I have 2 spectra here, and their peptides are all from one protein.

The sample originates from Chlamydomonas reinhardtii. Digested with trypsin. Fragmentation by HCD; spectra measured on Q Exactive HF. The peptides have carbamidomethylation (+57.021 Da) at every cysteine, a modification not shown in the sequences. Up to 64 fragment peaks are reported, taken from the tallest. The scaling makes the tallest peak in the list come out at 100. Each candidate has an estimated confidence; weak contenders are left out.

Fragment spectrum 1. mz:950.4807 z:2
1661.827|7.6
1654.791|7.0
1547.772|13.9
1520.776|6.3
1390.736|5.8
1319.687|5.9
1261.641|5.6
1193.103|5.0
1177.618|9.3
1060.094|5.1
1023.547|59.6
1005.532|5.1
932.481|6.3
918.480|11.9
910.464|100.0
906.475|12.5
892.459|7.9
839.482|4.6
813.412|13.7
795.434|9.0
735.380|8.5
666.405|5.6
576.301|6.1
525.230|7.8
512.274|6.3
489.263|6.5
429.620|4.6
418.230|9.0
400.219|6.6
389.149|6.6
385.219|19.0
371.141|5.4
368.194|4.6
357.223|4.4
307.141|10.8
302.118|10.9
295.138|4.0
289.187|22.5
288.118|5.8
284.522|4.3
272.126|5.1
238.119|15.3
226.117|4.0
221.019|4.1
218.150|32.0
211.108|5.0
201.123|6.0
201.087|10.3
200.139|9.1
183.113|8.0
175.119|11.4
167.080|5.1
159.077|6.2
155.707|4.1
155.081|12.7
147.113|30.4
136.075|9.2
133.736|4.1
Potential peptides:
  EVRPALEDLPGM(ox)SAEAAK - 99%
Ions assigned:
147.113,y1
155.081,int PG
159.077,int SA
200.139,y2-H2O
201.087,int AE
201.123,a2
211.108,b2-H2O
218.150,y2
272.126,int AEA
288.118,int SAE
289.187,y3
302.118,int PGM(ox)
357.223,a3
368.194,b3-NH3
385.219,b3
389.149,int PGM(ox)S
400.219,y4-H2O
418.230,y4
489.263,y5
512.274,b9++
576.301,y6
795.434,b7
813.412,y9-CH4SO
892.459,b8-H2O
910.464,b8
918.480,parent-CH4SO++
1005.532,b9-H2O
1023.547,b9
1177.618,b11
1547.772,b15-CH4SO

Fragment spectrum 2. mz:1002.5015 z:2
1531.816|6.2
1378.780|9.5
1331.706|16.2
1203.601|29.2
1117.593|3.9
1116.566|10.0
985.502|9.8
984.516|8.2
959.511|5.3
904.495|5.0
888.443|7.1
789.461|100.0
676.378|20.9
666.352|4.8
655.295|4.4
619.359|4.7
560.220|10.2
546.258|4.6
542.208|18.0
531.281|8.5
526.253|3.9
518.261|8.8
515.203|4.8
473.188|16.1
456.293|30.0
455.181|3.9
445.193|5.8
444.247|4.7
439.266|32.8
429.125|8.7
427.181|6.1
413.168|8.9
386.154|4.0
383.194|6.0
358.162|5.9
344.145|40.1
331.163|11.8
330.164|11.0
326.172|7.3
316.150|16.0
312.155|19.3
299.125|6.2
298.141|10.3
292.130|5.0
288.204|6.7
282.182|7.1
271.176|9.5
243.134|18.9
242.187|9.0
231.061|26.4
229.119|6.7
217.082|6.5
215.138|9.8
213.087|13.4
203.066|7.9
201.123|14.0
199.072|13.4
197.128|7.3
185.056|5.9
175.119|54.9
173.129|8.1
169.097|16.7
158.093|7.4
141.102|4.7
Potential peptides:
  DDIESLKSDPDIGYPAIR - 99%
Ions assigned:
141.102,int PA-CO
158.093,y1-NH3
169.097,int PA
173.129,int SL-CO
175.119,y1
199.072,int ES-H2O
201.123,int SL
203.066,a2
213.087,int DP
215.138,int IE-CO
217.082,int ES
229.119,int DI
231.061,b2
242.187,int LK
243.134,int IE
271.176,y2-NH3
282.182,int PAI
288.204,y2
312.155,int IES-H2O
316.150,a3
326.172,int PDI
330.164,int IES
331.163,int KSD
344.145,b3
358.162,int DIE
383.194,int PDIG
439.266,y4-NH3
444.247,int LKSD
445.193,a4
455.181,b4-H2O
456.293,y4
473.188,b4
542.208,b5-H2O
546.258,int PDIGY
560.220,b5
619.359,y5
655.295,b6-H2O
666.352,y12++
676.378,y6
789.461,y7
904.495,y8
984.516,y9-NH3
1116.566,y10
1203.601,y11
1331.706,y12
1531.816,y14

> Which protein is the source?
Flagellar associated protein (CHLRE_14g614850v5, A0A2K3CXH6).